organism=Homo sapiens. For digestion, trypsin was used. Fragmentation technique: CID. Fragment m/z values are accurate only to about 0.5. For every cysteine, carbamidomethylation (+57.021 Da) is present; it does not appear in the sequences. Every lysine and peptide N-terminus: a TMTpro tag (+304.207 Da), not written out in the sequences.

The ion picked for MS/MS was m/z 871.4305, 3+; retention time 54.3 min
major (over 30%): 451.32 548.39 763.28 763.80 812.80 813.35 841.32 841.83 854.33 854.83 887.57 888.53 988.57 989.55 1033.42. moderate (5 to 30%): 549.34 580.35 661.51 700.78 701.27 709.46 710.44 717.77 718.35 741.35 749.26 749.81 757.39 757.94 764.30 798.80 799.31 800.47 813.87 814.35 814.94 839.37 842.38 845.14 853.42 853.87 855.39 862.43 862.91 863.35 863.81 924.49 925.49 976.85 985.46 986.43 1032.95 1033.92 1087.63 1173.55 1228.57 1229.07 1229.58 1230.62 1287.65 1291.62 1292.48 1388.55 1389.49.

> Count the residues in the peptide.
Residue count: 17.

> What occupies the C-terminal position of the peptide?
The residue is lysine (K).

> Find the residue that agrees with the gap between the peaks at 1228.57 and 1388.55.
The spacing comes out at 159.98. That corresponds to cysteine (C) with carbamidomethylation, residue mass 160.03.

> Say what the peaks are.
451.32,y1
548.39,y2
661.51,y3
887.57,y5
988.57,y6
1087.63,y7
757.39,y10²⁺
741.35,b4
985.46,b6
1228.57,b8
1388.55,b9
763.28,b10²⁺
812.80,b11²⁺
863.35,b12²⁺
1033.42,b15²⁺
549.34,y2+i
888.53,y5+i
986.43,b6+i
989.55,y6+i
1389.49,b9+i

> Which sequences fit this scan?
SGYEEDNECHVTPELPK (confidence 99%)